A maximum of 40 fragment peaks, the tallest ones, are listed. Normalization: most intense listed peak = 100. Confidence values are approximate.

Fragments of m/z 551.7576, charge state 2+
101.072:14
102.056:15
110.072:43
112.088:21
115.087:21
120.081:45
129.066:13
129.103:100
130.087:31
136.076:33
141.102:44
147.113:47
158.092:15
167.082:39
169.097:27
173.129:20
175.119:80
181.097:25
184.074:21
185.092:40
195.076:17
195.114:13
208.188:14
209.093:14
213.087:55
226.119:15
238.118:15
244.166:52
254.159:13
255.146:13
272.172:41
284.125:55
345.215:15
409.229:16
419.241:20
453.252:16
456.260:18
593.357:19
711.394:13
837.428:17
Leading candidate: PDAMEVDTPK, 0.99
Chemical formula: C46H75N11O18S
Calculated monoisotopic mass: 1101.5012 Da
Bonds covered: 5 of 9
Protein: Nucleolar GTP-binding protein 1 (NCU05289, Q7S908)
Taxon: Neurospora crassa
Specificity: one end was not made by the enzyme
Residues the ladder does not order: P1-D2, M4-D7
Peak annotations:
  102.056 immonium E
  129.103 y1-H2O
  130.087 y1-NH3
  147.113 y1
  185.092 a2
  195.076 b2-H2O
  213.087 b2
  244.166 y2
  284.125 b3
  345.215 y3

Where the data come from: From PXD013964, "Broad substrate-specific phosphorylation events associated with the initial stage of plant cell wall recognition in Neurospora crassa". Organism(s): Neurospora crassa. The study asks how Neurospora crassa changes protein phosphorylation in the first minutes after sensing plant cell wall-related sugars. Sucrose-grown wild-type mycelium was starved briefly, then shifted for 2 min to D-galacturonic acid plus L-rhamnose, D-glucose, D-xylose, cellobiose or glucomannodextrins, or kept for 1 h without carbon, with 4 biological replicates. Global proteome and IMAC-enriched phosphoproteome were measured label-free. Recorded for this sample: strain: FGSC 2489; genotype: wild type; medium: Vogel's salts, pre-grown on 2% sucrose; treatment: cellobiose; dose: 0.5%; time: 2 minute; extract: IMAC phosphopeptide enrichment. Proteolytic enzyme: trypsin. Acquisition was done on Q Exactive.